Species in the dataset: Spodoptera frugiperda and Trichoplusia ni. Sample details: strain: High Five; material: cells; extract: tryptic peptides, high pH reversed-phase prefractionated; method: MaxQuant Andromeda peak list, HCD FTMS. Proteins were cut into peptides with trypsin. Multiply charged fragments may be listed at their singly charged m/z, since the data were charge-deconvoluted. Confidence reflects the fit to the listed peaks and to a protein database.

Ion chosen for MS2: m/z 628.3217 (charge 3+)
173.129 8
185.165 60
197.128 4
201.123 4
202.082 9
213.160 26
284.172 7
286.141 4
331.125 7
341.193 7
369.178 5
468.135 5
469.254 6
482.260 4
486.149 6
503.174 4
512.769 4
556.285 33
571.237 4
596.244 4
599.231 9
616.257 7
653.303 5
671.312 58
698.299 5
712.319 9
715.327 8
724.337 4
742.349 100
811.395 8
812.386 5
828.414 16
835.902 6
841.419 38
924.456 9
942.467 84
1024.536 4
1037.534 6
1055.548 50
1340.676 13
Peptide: NIDIDISGGELDSGPRPK
Probability: 0.60
Labelled peaks:
173.129 8 ?
185.165 60 ?
197.128 4 ?
201.123 4 ?
202.082 9 ?
213.160 26 ?
284.172 7 ?
286.141 4 ?
331.125 7 ?
341.193 7 ?
369.178 5 ?
468.135 5 ?
469.254 6 ?
482.260 4 ?
486.149 6 ?
503.174 4 ?
512.769 4 ?
556.285 33 ?
571.237 4 ?
596.244 4 ?
599.231 9 ?
616.257 7 ?
653.303 5 ?
671.312 58 ?
698.299 5 ?
712.319 9 ?
715.327 8 ?
724.337 4 ?
742.349 100 ?
811.395 8 b8-NH3
812.386 5 ?
828.414 16 b8
835.902 6 ?
841.419 38 ?
924.456 9 ?
942.467 84 ?
1024.536 4 ?
1037.534 6 y10-H2O
1055.548 50 y10
1340.676 13 ?